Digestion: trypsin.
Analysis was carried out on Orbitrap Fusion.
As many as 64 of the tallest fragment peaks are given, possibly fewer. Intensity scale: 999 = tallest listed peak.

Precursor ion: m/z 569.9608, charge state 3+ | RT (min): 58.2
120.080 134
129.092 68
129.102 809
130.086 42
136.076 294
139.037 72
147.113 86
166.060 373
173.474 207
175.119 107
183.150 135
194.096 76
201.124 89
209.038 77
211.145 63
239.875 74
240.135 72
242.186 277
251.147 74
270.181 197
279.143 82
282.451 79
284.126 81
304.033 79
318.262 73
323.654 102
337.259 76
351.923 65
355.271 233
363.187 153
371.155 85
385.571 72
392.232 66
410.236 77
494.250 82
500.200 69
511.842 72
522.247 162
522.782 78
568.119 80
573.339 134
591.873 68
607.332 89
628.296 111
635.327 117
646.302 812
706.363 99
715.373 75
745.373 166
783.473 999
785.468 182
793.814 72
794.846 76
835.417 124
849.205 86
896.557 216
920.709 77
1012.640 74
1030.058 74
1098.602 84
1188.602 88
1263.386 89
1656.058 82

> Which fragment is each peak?
147.11 -> y1; 363.19 -> y3; 646.30 -> y6; 323.65 -> y6^2; 745.37 -> y7; 715.37 -> y13^2; 166.06 -> b1; 279.14 -> b2; 522.25 -> b4; 635.33 -> b5; 706.36 -> b6; 835.42 -> b7; 129.10 -> y1-18; 130.09 -> y1-17; 628.30 -> y6-18; 522.78 -> b9-18^2; 251.15 -> a2; 494.25 -> a4; 607.33 -> a5; 284.13 -> int(PGE); 371.16 -> int(PGES); 500.20 -> int(PGESE)

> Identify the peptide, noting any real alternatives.
  (fo)-HLGWLAEKVPGESEK [85%]

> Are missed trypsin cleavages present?
1, namely after K8.

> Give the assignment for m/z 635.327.
For m/z 635.327, the assignment is b5: the first 5 residues (HLGWL), charge 1+.